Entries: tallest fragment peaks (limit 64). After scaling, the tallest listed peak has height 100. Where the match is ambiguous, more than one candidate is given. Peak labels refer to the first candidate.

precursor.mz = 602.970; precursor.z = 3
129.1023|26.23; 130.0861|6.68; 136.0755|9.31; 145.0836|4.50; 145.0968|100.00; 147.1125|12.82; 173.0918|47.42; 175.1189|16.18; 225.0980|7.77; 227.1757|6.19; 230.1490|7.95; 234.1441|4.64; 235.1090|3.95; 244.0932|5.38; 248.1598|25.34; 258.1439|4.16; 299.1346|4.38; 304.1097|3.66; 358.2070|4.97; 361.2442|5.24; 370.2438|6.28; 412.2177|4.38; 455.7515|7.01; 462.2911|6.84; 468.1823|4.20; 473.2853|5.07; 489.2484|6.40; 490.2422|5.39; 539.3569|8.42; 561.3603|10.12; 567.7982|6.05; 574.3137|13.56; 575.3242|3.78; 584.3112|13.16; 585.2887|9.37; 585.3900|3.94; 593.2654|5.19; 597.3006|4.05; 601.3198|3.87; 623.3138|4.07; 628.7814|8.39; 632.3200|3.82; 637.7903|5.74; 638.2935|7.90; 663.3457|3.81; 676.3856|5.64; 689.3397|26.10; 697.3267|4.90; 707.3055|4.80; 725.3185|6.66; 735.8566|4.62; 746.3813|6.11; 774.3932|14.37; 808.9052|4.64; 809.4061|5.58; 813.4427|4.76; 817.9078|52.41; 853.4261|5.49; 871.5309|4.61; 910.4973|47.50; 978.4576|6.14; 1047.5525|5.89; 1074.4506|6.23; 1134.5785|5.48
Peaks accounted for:
mz,ion
147.11,y1 +K
248.16,y2 +T
361.24,y3 +I
462.29,y4 +T
561.36,y5 +V
676.39,y6 +D
813.44,y7 +H
910.50,y8 +P
455.75,y8++
1047.55,y9 +H
1134.58,y10 +S
567.80,y10++
632.32,y11++ +E
689.34,y12++ +N
774.39,y14++ +GI
817.91,y15++ +S
853.43,y16++ +A
173.09,b2 +TA
129.10,y1-H2O
130.09,y1-NH3
230.15,y2-H2O
623.31,y11-H2O++
808.91,y15-H2O++
299.13,b4-H2O
412.22,b5-H2O
145.10,a2
225.10,SH internal
244.09,NE internal
258.14,SGI internal
468.18,NESH internal
663.35,PHDVTI internal
809.41,y15-H2O++ isotope
Candidate sequences: {"TASGINESHPHDVTITK": "very strong, 99%"}
Mods: none | Explained intensity: 70% | Precursor neutral mass: 1805.888 Da | Cleavage: one end was not made by the enzyme | Order not shown by the fragments: G4-I5

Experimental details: Organism(s): Maribacter sp. MAR_2009_72. The sample: strain: MAR_2009_72 (DSM 29384); material: cells; medium: HaHa_100V with 0.3 g/L casamino acids; treatment: galactose; dose: 2 g/L; time: harvest at OD600 0.25. The digestion used trypsin. Instrument = Q Exactive HF; fragmentation = HCD.